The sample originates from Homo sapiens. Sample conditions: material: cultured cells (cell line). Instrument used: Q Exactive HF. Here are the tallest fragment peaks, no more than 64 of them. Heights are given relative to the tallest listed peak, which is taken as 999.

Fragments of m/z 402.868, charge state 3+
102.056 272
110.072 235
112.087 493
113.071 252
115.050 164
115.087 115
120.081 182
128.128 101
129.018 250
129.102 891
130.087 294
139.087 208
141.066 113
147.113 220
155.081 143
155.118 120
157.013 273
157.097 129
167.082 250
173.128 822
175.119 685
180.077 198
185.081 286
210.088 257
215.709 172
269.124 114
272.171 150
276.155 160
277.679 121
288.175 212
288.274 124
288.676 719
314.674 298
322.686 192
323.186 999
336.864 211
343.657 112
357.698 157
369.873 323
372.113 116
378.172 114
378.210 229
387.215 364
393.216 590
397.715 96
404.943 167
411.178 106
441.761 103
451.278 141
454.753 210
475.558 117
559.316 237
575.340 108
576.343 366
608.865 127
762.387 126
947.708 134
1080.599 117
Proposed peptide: unidentified
Observed mass: 1205.582 Da